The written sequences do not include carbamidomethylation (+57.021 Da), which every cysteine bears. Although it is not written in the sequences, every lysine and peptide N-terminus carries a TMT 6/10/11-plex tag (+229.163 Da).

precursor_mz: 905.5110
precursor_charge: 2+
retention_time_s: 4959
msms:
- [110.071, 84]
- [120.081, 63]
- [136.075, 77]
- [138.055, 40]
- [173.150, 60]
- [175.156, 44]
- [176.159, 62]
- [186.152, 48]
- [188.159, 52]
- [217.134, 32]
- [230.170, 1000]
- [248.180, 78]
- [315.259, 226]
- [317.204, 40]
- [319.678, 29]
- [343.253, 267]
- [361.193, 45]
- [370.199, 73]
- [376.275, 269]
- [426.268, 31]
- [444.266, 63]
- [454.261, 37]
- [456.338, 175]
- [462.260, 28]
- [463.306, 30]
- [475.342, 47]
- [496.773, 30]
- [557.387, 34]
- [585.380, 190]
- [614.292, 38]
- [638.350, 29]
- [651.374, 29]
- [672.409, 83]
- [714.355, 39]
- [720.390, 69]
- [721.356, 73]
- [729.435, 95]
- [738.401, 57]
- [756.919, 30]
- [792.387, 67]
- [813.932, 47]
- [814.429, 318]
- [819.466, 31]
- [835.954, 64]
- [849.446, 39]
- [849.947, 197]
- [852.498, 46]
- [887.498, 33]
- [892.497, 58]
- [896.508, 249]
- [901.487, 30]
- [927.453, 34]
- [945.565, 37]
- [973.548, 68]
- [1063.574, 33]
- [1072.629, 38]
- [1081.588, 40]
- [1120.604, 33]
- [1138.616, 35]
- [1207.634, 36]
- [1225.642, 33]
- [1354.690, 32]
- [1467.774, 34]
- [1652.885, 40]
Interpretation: no confident match
Observed mass: 1809.007 Da

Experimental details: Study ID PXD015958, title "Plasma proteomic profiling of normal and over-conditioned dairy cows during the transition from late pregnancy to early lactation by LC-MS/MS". Organism(s): Bos taurus. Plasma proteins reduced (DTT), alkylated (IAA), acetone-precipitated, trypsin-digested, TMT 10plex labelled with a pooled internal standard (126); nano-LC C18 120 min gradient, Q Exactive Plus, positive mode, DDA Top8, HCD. The sample: strain: Holstein; material: blood plasma. The proteins were cleaved with trypsin. The instrument in this experiment was Q Exactive Plus.